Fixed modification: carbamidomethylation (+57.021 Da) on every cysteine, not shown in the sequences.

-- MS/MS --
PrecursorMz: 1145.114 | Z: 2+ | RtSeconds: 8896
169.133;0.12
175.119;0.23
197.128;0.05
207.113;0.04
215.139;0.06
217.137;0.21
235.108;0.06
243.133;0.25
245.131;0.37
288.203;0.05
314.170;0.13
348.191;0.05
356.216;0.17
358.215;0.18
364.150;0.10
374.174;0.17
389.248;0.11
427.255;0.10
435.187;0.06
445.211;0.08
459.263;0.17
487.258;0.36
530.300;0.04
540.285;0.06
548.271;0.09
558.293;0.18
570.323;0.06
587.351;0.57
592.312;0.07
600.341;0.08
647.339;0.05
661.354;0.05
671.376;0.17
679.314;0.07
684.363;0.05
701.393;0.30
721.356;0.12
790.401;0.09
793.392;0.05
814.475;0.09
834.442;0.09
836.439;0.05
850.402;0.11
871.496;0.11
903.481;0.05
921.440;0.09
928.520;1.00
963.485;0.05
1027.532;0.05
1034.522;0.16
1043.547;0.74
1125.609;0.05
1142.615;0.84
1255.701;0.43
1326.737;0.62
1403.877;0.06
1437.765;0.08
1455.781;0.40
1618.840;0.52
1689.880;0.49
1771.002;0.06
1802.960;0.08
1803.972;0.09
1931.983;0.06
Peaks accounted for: 175.119 = y(1); 197.128 = int(TL-H2O); 207.113 = int(AY-CO); 215.139 = int(TL); 217.137 = a(2); 235.108 = int(AY); 243.133 = int(LE); 245.131 = b(2); 288.203 = y(2); 314.170 = int(EIA); 348.191 = int(IAY); 356.216 = int(LEI); 358.215 = b(3); 364.150 = int(AYE); 374.174 = int(MLE); 389.248 = y(3); 427.255 = int(LEIA); 435.187 = int(AYEA); 459.263 = a(4); 487.258 = b(4); 570.323 = y(5)-NH3; 587.351 = y(5); 600.341 = b(5); 671.376 = b(6); 684.363 = y(6)-NH3; 701.393 = y(6); 814.475 = y(7); 834.442 = b(7); 836.439 = y(16)-H2O++; 871.496 = y(8); 928.520 = y(9); 963.485 = b(8); 1034.522 = b(9); 1043.547 = y(10); 1142.615 = y(11); 1255.701 = y(12); 1326.737 = y(13); 1437.765 = y(14)-H2O; 1455.781 = y(14); 1618.840 = y(15); 1689.880 = y(16); 1802.960 = y(17); 1803.972 = y(17) iso1
Suggested sequence: LMLEIAYEAIVDGGLNPTTLR, 0.99
Modified residues: none
Chemical formula: C102H169N25O32S
Share of listed intensity explained: 86%
Bonds covered: 18 of 20
Precursor neutral mass: 2288.213 Da
Residues whose order the peaks leave open: L1-M2, P17-T18

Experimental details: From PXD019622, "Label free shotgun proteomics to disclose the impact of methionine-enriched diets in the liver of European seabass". Species: Dicentrarchus labrax. The sample: material: liver; time: 85 days of feeding. The proteins were cleaved with trypsin. What were the spectra measured on? Q Exactive.